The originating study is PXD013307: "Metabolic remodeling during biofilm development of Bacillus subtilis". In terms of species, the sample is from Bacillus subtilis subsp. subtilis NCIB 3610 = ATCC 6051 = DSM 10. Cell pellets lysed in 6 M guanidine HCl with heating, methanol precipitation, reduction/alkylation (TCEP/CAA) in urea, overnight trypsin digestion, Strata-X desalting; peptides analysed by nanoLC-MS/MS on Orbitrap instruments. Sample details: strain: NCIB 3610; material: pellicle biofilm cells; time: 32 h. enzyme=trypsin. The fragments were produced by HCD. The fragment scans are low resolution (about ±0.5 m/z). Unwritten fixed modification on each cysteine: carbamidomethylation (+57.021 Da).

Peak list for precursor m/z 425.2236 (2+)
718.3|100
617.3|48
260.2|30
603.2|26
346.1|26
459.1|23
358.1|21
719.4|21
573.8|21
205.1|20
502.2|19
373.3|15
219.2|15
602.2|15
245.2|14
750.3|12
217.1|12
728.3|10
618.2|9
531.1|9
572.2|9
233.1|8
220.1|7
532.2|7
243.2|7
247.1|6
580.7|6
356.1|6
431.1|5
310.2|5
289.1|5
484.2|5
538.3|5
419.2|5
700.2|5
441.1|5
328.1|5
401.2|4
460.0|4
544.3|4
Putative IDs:
1. MTDELLK (secure)
PTMs: none
Elemental formula: C36H64N8O13S
Mass error: +1.5 ppm
Matched intensity: 55%
Precursor neutral mass: 848.433 Da
Peaks accounted for: 205.1: a2, 233.1: b2, 260.2: y2, 356.1: y3-17, 373.3: y3, 459.1: b4-18, 460.0: b4-18 13C, 484.2: y4-18, 502.2: y4, 572.2: b5-18, 617.3: y5, 618.2: y5 13C, 718.3: y6, 719.4: y6 13C